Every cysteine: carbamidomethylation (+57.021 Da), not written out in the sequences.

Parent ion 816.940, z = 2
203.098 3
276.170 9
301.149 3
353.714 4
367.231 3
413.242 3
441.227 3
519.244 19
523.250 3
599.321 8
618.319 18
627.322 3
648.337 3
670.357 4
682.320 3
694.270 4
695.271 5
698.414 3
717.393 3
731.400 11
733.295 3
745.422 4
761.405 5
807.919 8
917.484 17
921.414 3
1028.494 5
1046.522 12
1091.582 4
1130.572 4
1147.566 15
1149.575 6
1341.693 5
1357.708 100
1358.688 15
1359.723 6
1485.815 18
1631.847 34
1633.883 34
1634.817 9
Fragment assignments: y4 at 519.244, y5 at 618.319, y6 at 731.400, y7 at 917.484, y8 at 1046.522, y9 at 1147.566, y11 at 1357.708, y12 at 1485.815, b2 at 276.170, y11-H2O++ at 670.357
Best match: FKPLTEWLVTENR - 99%
Matched intensity: 53%; Bonds covered: 8 of 12; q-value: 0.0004; Termini: one end was not made by the enzyme; Residues the ladder does not order: P3-L4, T10-R13

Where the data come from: Sample from Mus musculus. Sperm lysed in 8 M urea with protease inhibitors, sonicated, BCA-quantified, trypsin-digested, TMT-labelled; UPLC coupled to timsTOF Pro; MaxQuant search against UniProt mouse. The sample: material: sperm from caudal epididymis; time: 8 weeks old; multiplexed genotypes: Tmem232 knockout and wild type. Protein digestion was performed with trypsin. Mass spectrometer: timsTOF Pro. The peak lists were processed by MaxQuant, which moves fragments of known charge to their 1+ m/z.